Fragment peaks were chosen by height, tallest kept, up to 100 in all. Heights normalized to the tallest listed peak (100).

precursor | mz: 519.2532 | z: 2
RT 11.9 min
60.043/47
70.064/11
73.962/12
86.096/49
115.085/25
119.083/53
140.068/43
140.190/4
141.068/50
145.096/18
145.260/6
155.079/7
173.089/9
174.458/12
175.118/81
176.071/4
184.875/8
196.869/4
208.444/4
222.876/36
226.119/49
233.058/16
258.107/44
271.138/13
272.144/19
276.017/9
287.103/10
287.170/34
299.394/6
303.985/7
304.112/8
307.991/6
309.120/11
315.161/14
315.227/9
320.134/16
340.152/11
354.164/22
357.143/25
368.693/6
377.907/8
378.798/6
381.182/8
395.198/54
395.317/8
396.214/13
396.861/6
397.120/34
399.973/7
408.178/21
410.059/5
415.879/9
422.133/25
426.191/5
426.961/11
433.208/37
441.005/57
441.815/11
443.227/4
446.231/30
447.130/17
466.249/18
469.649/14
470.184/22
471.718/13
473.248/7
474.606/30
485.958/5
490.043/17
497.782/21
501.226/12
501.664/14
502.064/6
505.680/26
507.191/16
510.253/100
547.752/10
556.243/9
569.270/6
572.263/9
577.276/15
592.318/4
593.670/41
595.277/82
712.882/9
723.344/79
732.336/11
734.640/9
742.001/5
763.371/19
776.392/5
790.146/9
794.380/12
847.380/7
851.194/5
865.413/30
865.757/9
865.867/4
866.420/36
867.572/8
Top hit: ATAAQEAGYR (high)
Modified residues: none
Precursor mass error: -1.9 ppm
Intensity explained: 37%
Backbone bonds with an ion: 7 of 9
From protein: Protein phosphatase (L484_009052, W9RJ97)
Location: 395-404
Precursor neutral mass: 1036.492 Da
Stretches of unproven order: A1-T2, G8-Y9
Peak identities: 175.12 = y1, 395.20 = y3, 466.25 = y4, 595.28 = y5, 723.34 = y6, 794.38 = y7, 865.41 = y8, 433.21 = y8^2, 173.09 = b2, 315.16 = b4, 443.23 = b5, 572.26 = b6, 577.28 = y5-H2O, 155.08 = b2-H2O, 226.12 = b3-H2O, 426.19 = b5-NH3, 145.10 = a2, 287.17 = a4, 510.25 = precursor-H2O^2, 258.11 = internal EAG, 271.14 = internal AAQ

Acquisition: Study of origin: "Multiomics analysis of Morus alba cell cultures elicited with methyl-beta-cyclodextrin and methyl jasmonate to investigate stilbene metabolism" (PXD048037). This one is from Morus alba. Conditions of this sample: material: suspension culture cells; extract: total protein, phenol extraction, tryptic digest. The protein sample was treated with trypsin for digestion. How were the spectra acquired? On 6550 iFunnel Q-TOF LC/MS, using CID.